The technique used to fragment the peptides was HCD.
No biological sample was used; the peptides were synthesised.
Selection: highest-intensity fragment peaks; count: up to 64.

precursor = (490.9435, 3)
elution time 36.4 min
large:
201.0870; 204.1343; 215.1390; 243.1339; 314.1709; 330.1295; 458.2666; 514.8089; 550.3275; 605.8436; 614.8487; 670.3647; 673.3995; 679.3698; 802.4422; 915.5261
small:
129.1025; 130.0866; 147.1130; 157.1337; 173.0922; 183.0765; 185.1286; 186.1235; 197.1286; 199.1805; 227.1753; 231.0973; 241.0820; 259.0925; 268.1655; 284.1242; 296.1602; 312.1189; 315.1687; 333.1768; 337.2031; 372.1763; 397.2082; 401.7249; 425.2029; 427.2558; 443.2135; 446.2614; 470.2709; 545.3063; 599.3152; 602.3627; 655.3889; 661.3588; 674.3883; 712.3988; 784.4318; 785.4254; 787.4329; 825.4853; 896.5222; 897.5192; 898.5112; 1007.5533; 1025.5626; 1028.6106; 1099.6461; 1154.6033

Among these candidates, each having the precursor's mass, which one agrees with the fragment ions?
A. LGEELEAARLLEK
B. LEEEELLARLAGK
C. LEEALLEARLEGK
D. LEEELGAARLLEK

Answer: C, LEEALLEARLEGK. b and y ion matches: 2 for A, 8 for B, 21 for C and 7 for D.

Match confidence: very strong, 99%
What each peak is: a2 215.14, b2 243.13, y11^2+ 614.85, y7 802.44, y8 915.53, y2 204.13, y10^2+ 550.33, y8^2+ 458.27, y9^2+ 514.81, y6 673.40, int EA 201.09, y12^2+ 679.37, y11-H2O^2+ 605.84, int EAL 314.17, y12-H2O^2+ 670.36, int EEA 330.13, y9 1028.61, int EE 259.09, y1-H2O 129.10, int EEA-H2O 312.12, int EA-CO 173.09, int AL-CO 157.13, y7^2+ 401.72, int LL-CO 199.18, b4 443.21, y1 147.11, b9 1025.56, y6^2+ 337.20, y7-H2O 784.43, int AL 185.13, b3 372.18, int EE-H2O 241.08, b4-H2O 425.20, int EE-CO 231.10, int EAL-H2O 296.16, int EA-H2O 183.08, y5 602.36, y10 1099.65, y3-H2O 315.17, y8-H2O 897.52, y2-H2O 186.12, y1-NH3 130.09, int LL 227.18, y3 333.18, int LEAR 470.27, b9-H2O 1007.55, y4 446.26, int EALL 427.26, y6-H2O 655.39